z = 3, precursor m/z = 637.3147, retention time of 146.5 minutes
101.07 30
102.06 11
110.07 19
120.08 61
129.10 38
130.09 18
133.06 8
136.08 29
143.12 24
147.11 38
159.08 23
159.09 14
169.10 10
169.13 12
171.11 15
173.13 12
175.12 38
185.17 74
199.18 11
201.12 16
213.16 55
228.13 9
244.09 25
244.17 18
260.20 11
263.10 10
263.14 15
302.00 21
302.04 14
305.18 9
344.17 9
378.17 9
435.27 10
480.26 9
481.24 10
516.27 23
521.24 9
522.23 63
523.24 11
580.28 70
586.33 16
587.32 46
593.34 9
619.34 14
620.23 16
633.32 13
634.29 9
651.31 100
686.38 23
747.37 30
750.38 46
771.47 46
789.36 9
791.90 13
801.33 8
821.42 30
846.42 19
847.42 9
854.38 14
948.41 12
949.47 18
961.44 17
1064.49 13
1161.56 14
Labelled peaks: y1 +K 147.11; y3 +AS 305.18; y5 +AM(ox) 523.24; y6 +G 580.28; y7 +A 651.31; y8 +V 750.38; y9 +A 821.42; y10 +Q 949.47; y11 +D 1064.49; b2 +IV 213.16; b6 633.32; b7 +N 747.37; b8 +V 846.42; y1-H2O 129.10; y1-NH3 130.09; y6-CH4SO 516.27; y7-CH4SO 587.32; y7-NH3 634.29; y8-CH4SO 686.38; a2 185.17; internal AV-CO 143.12; internal SA 159.08; internal AV 171.11; internal VAG 228.13; internal DQ 244.09; internal FD 263.10; Imm-Q 101.07; Imm-F 120.08
Match: IVFDSANVDQAVAGAM(ox)ASK - very strong
Modified residues: oxidation on M16; Monoisotopic mass: 1908.9251 Da; Precursor mass error: -1.5 ppm; Intensity explained: 60%; Bonds covered: 12 of 18; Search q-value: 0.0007; Protein match: Succinate-semialdehyde dehydrogenase, mitochondrial (ALDH5A1, P51649); Residues: 314-332; Termini: one end was not made by the enzyme; Order not fixed by the main ion series: I1-V2, F3-A6, A15-M16, A17-S18

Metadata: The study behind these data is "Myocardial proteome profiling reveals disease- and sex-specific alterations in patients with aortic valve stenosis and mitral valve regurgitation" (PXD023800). The biological material was derived from Homo sapiens. The protease here was trypsin. The data were collected using HCD fragmentation.